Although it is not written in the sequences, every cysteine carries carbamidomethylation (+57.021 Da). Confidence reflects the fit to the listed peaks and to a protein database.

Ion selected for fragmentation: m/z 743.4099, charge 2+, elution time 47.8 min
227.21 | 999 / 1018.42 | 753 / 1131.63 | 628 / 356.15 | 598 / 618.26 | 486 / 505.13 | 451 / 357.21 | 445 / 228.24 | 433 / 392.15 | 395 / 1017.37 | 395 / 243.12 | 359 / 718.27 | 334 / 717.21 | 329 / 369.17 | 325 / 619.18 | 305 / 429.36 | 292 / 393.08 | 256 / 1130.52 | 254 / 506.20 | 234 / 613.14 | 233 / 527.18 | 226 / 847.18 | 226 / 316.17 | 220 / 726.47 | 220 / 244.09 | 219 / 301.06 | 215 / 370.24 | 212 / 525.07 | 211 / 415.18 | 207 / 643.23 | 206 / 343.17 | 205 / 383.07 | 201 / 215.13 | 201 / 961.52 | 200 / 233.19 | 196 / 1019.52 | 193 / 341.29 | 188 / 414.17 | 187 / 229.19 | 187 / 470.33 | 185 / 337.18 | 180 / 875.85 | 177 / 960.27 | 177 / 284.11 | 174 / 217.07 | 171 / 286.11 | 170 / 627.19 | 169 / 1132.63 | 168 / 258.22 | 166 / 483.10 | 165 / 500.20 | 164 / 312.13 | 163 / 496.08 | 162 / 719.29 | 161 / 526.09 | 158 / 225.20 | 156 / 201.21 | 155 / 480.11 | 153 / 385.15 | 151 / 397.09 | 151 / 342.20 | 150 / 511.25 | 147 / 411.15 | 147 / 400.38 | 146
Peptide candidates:
- LLELGNEVIICGR: weak, 50%
- LLEIGNEVIICGR: weak, 50%
The sequence fits with Ile and with Leu.
Measured neutral mass: 1484.805 Da
Fragment matches, taking the likeliest candidate: 392.15 -> y3, 505.13 -> y4, 618.26 -> y5, 717.21 -> y6, 960.27 -> y8, 1017.37 -> y9, 1130.52 -> y10, 227.21 -> b2, 356.15 -> b3, 215.13 -> y2-NH3

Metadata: Sample from Bacillus subtilis subsp. subtilis NCIB 3610 = ATCC 6051 = DSM 10. Sample conditions: strain: NCIB 3610; material: pellicle biofilm cells; time: 28 h. Enzyme: trypsin. MS/MS fragmentation: HCD. Low-resolution MS/MS; allow 0.5 m/z on fragment masses.